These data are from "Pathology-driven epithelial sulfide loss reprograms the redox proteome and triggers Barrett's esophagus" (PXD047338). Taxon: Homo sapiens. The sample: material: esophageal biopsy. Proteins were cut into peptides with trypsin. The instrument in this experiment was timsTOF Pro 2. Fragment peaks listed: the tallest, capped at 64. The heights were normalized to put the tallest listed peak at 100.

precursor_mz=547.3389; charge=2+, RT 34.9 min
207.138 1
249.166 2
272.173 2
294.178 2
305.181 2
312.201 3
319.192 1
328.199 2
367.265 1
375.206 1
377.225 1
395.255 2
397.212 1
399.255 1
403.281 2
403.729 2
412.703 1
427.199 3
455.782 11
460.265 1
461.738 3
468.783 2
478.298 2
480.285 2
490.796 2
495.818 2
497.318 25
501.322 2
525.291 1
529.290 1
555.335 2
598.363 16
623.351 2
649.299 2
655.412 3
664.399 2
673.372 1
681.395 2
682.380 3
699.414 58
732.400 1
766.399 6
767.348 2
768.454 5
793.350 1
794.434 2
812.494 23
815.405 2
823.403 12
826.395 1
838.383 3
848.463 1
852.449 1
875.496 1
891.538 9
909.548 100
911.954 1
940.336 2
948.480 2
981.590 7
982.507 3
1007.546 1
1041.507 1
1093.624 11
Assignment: LAPLTTPKPR
How sure: secure
Modified residues: none
Calculated monoisotopic mass: 1092.6655 Da
Mass error: -2.1 ppm
Matched intensity: 65%
Bond coverage: 7 of 9
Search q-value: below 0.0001
Protein: Specifically androgen-regulated gene protein (SARG, Q9BW04)
Species: Homo sapiens
Precursor neutral mass: 1092.663 Da
Explained peaks: 272.173 y2, 478.298 b5-H2O, 480.285 y4-NH3, 490.796 y9(2+), 497.318 y4, 598.363 y5, 681.395 y6-H2O, 682.380 y6-NH3, 699.414 y6, 812.494 y7, 891.538 y8-H2O, 909.548 y8